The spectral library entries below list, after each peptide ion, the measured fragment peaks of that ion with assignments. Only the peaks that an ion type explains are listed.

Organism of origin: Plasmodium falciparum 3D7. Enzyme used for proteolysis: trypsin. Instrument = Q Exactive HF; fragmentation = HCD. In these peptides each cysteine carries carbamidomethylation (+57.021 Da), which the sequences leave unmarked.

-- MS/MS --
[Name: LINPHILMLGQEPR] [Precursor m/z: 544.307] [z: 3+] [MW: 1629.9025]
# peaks
158.092:10 <y1-17>
175.119:26 <y1>
199.180:84 <a2>
227.175:19 <b2>
255.144:34 <y2-17>
272.171:100 <y2>
348.203:15 <internal PHI>
349.159:16 <internal NPH>
364.232:10 <internal HIL>
401.212:7 <y3>
462.242:10 <internal INPH>
529.273:10 <y4>
547.333:10 <a5>
575.328:21 <b5>
586.293:62 <y5>
688.415:12 <b6>
699.376:34 <y6>
830.417:37 <y7>
943.502:78 <y8>
1056.586:45 <y9>
Probability correct: 99%

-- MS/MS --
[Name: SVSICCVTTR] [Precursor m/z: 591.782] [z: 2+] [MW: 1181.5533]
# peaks
86.097:96 <imm L/I>
112.087:5 <imm R-17>
133.043:15 <imm C(cam)>
158.092:10 <y1-17>
159.112:100 <a2>
169.096:6 <b2-18>
173.128:43 <internal SI-28>
175.119:28 <y1>
183.112:8 <internal SI-18>
187.107:31 <b2>
201.123:11 <internal SI>
256.128:17 <b3-18>
259.142:5 <y2-17>
274.139:5 <b3>
321.065:5 <internal CC>
377.210:13 <y3>
420.136:8 <internal CCV>
476.280:9 <y4>
636.307:17 <y5>
796.341:50 <y6>
909.428:6 <y7>
996.463:40 <y8>
Probability correct: 99%

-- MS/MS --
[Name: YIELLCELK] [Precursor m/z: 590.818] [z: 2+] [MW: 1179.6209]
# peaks
84.045:5 <imm E-18>
84.081:14 <imm K-17>
86.097:100 <imm L/I>
102.055:6 <imm E>
129.102:15 <y1-18>
130.087:9 <y1-17>
133.043:4 <imm C(cam)>
136.076:75 <imm Y>
147.113:14 <y1>
215.139:9 <internal IE-28>
225.123:2 <internal IE-18>
243.133:10 <internal IE>
249.160:38 <a2>
260.196:6 <y2>
274.121:6 <internal LC>
277.153:5 <b2>
290.079:8 <internal CE>
338.207:3 <internal IEL-18>
356.217:2 <internal IEL>
371.230:4 <y3-18>
403.164:11 <internal LCE>
516.246:3 <internal ELLC>
549.268:9 <y4>
662.351:6 <y5>
775.431:5 <y6>
904.468:7 <y7>
Probability correct: 99%

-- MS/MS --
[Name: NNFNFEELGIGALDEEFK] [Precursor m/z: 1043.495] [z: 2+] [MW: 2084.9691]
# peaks
147.113:16 <y1>
201.099:14 <a2>
212.067:48 <b2-17>
228.134:8 <internal GIG>
229.094:100 <b2>
229.118:8 <internal LD>
234.123:19 <internal NF-28>
242.150:9 <internal IGA>
245.075:9 <internal DE>
259.091:16 <internal EE>
262.119:42 <internal NF>
277.120:12 <internal FE>
294.181:43 <y2>
299.170:11 <internal GIGA>
300.155:9 <internal ELG>
357.179:11 <internal GALD>
358.154:13 <b3-18>
359.134:32 <b3-17>
374.117:18 <internal DEE>
376.162:56 <b3>
391.162:10 <internal NFE>
405.214:23 <y3-18>
406.160:13 <internal FEE>
409.185:8 <internal FNF>
423.228:14 <y3>
473.176:19 <b4-17>
487.203:12 <internal LDEE>
490.202:12 <b4>
520.204:9 <internal NFEE>
534.261:21 <y4-18>
552.267:38 <y4>
620.245:14 <b5-17>
637.268:14 <b5>
667.292:39 <y5>
780.378:30 <y6>
851.411:16 <y7>
908.438:79 <y8>
1021.519:17 <y9>
1078.542:61 <y10>
1191.623:28 <y11>
1320.656:17 <y12>
1449.696:10 <y13>
1596.773:8 <y14>
Probability correct: 99%

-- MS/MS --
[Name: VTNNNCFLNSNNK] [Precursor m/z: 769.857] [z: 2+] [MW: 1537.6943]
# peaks
120.081:46 <imm F>
129.103:100 <y1-18>
130.087:14 <y1-17>
147.114:37 <y1>
173.130:54 <a2>
183.113:22 <b2-18>
201.124:42 <b2>
244.130:17 <y2-17>
261.157:55 <y2>
297.157:18 <b3-18>
343.139:17 <internal NNN>
358.174:13 <y3-17>
375.200:39 <y3>
422.150:20 <internal NCF>
445.203:16 <y4-17>
462.233:81 <y4>
558.260:16 <y5-18>
559.245:45 <y5-17>
576.276:88 <y5>
672.333:18 <y6-17>
689.360:74 <y6>
836.433:36 <y7>
996.455:44 <y8>
1110.495:23 <y9>
Probability correct: 99%